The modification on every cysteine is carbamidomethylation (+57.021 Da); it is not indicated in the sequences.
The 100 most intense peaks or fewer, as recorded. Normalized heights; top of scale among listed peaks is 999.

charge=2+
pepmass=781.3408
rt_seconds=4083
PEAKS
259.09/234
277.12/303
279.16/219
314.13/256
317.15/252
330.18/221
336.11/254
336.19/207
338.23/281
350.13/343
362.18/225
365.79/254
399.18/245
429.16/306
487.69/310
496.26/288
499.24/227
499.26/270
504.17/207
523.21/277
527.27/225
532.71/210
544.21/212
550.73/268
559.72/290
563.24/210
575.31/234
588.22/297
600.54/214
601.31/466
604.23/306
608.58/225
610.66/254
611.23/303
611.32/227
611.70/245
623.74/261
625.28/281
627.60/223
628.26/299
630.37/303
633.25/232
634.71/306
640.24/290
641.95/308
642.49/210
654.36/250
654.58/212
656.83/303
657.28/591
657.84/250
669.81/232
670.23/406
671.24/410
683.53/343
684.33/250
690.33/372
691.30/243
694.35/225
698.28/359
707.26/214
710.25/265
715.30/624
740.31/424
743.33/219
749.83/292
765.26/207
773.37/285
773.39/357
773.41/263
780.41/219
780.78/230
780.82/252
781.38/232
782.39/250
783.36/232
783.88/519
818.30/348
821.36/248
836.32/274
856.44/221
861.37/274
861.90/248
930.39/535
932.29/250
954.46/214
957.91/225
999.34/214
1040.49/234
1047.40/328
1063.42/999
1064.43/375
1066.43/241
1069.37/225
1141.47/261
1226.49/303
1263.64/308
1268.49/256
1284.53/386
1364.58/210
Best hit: INENADGSFDYGLF
Estimated confidence: 0.70
Also possible: nothing close
Precursor neutral mass: 1560.667 Da
Peak annotations: 279.16 -> y(2); 336.19 -> y(3); 499.26 -> y(4); 657.28 -> b(6); 930.39 -> b(9)-H2O; 1063.42 -> b(10); 1064.43 -> b(10) M+1; 1226.49 -> b(11)

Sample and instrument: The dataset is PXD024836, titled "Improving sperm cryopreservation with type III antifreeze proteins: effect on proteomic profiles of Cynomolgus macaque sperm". The digestion used trypsin. Analysis was carried out on timsTOF Pro.